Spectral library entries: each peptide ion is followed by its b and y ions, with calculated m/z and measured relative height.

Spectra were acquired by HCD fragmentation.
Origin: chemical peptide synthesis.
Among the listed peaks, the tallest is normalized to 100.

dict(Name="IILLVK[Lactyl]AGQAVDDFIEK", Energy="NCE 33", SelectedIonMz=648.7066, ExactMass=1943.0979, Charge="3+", data=[(147.1128, 21, "y1"), (227.1754, 100, "b2"), (276.1554, 19, "y2"), (340.2595, 42, "b3"), (376.7677, 11, "b6++"), (389.2395, 15, "y3"), (453.3435, 22, "b4"), (536.3079, 20, "y4"), (552.4119, 10, "b5"), (651.3348, 21, "y5"), (696.8539, 7, "y12++"), (752.5280, 8, "b6"), (766.3618, 69, "y6"), (823.5651, 5, "b7"), (865.4302, 46, "y7"), (936.4673, 58, "y8"), (1008.6452, 5, "b9"), (1121.5474, 36, "y10"), (1192.5845, 35, "y11"), (1392.7006, 8, "y12")])

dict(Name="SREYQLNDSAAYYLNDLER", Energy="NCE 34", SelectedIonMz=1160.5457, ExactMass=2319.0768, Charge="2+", data=[(175.1190, 75, "y1"), (244.1404, 7, "b2"), (417.2456, 100, "y3"), (532.2725, 9, "y4"), (536.2463, 13, "b4"), (646.3155, 11, "y5"), (664.3049, 7, "b5"), (759.3995, 12, "y6"), (777.3890, 7, "b6"), (891.4319, 10, "b7"), (922.4629, 21, "y7"), (1006.4589, 96, "b8"), (1085.5262, 11, "y8"), (1156.5634, 21, "y9"), (1164.5280, 12, "b10"), (1227.6005, 17, "y10"), (1235.5651, 14, "b11"), (1314.6324, 79, "y11"), (1398.6284, 15, "b12"), (1429.6594, 14, "y12"), (1543.7023, 16, "y13"), (1561.6918, 10, "b13"), (1656.7864, 14, "y14"), (1788.8187, 8, "b15"), (1903.8457, 29, "b16"), (1947.9083, 11, "y16")])

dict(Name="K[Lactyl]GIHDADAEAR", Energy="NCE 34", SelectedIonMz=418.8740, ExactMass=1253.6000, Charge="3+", data=[(175.1190, 100, "y1"), (246.1561, 67, "y2"), (254.6475, 5, "b4++"), (258.1448, 13, "b2"), (312.1610, 10, "b5++"), (375.1987, 37, "y3"), (442.6965, 7, "y8++"), (446.2358, 8, "y4"), (561.2627, 6, "y5"), (632.2998, 7, "y6"), (747.3268, 11, "y7")])

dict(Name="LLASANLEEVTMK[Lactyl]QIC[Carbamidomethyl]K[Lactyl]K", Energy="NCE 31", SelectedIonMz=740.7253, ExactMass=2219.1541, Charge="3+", data=[(147.1128, 79, "y1"), (227.1754, 100, "b2"), (347.2289, 65, "y2"), (385.2445, 30, "b4"), (456.2816, 29, "b5"), (570.3246, 18, "b6"), (590.8069, 8, "y8++"), (683.4086, 21, "b7"), (704.8624, 1, "y10++"), (748.4022, 10, "y5"), (769.3837, 96, "y11++"), (812.4512, 8, "b8"), (857.4582, 2, "b15++"), (882.9471, 15, "y13++"), (941.4938, 22, "b9"), (1040.5623, 10, "b10"), (1141.6100, 13, "b11"), (1180.6064, 12, "y8")])

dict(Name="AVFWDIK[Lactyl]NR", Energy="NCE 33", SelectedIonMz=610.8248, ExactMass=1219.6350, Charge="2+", data=[(171.1128, 25, "b2"), (175.1190, 7, "y1"), (289.1619, 8, "y2"), (318.1812, 7, "b3"), (452.2378, 2, "y6++"), (489.2780, 22, "y3"), (504.2605, 2, "b4"), (525.7720, 1, "y7++"), (602.3621, 43, "y4"), (619.2875, 3, "b5"), (717.3890, 100, "y5"), (732.3715, 1, "b6"), (903.4683, 68, "y6"), (1050.5367, 53, "y7"), (1149.6051, 1, "y8")])

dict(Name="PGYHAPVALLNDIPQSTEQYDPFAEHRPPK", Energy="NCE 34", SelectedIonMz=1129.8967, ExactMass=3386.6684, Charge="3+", data=[(147.1128, 8, "y1"), (155.0815, 8, "b2"), (244.1656, 18, "y2"), (341.2183, 27, "y3"), (453.7452, 14, "b9++"), (455.2037, 15, "b4"), (497.3195, 13, "y4"), (526.2408, 50, "b5"), (539.7933, 28, "y9++"), (624.8222, 15, "b12++"), (634.3784, 20, "y5"), (722.3621, 11, "b7"), (763.4210, 11, "y6"), (793.3992, 9, "b8"), (906.4832, 18, "b9"), (1013.9845, 22, "y17++"), (1070.5265, 15, "y18++"), (1078.5792, 100, "y9"), (1193.6062, 12, "y10"), (1248.6372, 21, "b12"), (1361.7212, 26, "b13"), (1431.7247, 11, "y25++")])

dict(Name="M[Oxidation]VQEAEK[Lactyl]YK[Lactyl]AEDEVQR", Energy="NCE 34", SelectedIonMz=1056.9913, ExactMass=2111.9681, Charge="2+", data=[(175.1190, 59, "y1"), (247.1111, 32, "b2"), (303.1775, 21, "y2"), (375.1697, 64, "b3"), (402.2459, 27, "y3"), (504.2122, 23, "b4"), (531.2885, 42, "y4"), (646.3155, 32, "y5"), (775.3581, 49, "y6"), (846.3952, 100, "y7"), (1046.5112, 95, "y8"), (1209.5746, 96, "y9"), (1409.6907, 79, "y10"), (1538.7333, 54, "y11"), (1609.7704, 42, "y12"), (1738.8130, 34, "y13")])

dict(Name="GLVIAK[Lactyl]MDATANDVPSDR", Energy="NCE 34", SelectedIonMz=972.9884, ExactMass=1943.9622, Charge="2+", data=[(171.1128, 16, "b2"), (175.1190, 40, "y1"), (270.1812, 51, "b3"), (290.1459, 2, "y2"), (377.1779, 5, "y3"), (383.2653, 11, "b4"), (454.3024, 8, "b5"), (474.2307, 100, "y4"), (573.2991, 50, "y5"), (654.4185, 6, "b6"), (688.3260, 8, "y6"), (802.3690, 13, "y7"), (873.4061, 23, "y8"), (974.4537, 24, "y9"), (1045.4908, 32, "y10"), (1160.5178, 51, "y11"), (1291.5583, 61, "y12"), (1491.6744, 28, "y13"), (1562.7115, 32, "y14"), (1675.7955, 6, "y15")])

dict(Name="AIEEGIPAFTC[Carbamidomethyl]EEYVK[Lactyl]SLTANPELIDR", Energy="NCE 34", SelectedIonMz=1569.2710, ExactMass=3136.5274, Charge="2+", data=[(175.1190, 68, "y1"), (500.2351, 77, "b5"), (742.4094, 100, "y6"), (856.4523, 68, "y7"), (1028.5371, 61, "y9"), (1228.6532, 63, "y11")])

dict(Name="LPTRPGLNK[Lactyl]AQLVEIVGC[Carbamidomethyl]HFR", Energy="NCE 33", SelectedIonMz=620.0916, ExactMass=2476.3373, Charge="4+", data=[(175.1190, 21, "y1"), (211.1441, 12, "b2"), (230.1268, 6, "y3++"), (322.1874, 20, "y2"), (374.2206, 5, "b10+++"), (459.2463, 20, "y3"), (468.2929, 13, "b4"), (525.3087, 32, "b9++"), (560.8273, 24, "b10++"), (622.3671, 19, "b6"), (624.8566, 100, "b11++"), (638.3403, 70, "y16+++"), (676.2984, 19, "y5"), (681.3986, 29, "b12++"), (730.9328, 11, "b13++"), (735.4512, 10, "b7"), (756.4074, 7, "y19+++"), (795.4541, 10, "b14++"), (849.4941, 20, "b8"), (1049.6102, 9, "b9"), (1120.6473, 8, "b10"), (1248.7059, 14, "b11")])

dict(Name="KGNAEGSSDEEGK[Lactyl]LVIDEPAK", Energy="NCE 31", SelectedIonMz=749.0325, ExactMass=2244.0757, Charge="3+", data=[(147.1128, 42, "y1"), (186.1237, 11, "b2"), (218.1499, 15, "y2"), (315.2027, 100, "y3"), (386.2160, 1, "y7++"), (444.2453, 28, "y4"), (488.2043, 10, "b10++"), (500.2463, 25, "b5"), (542.8160, 11, "y9++"), (557.2678, 7, "b6"), (559.2722, 36, "y5"), (571.3268, 5, "y10++"), (581.2364, 3, "b12++"), (644.2998, 4, "b7"), (672.3563, 89, "y6"), (681.2944, 13, "b13++"), (737.8364, 4, "b14++"), (771.4247, 73, "y7"), (787.3707, 1, "b15++"), (846.3588, 18, "b9"), (873.4256, 1, "y16++"), (884.5088, 72, "y8"), (965.9474, 4, "b18++"), (975.4014, 19, "b10"), (1084.6249, 1, "y9"), (1104.4440, 13, "b11"), (1141.6464, 16, "y10"), (1161.4655, 27, "b12"), (1270.6890, 1, "y11"), (1361.5815, 12, "b13"), (1474.6656, 6, "b14")])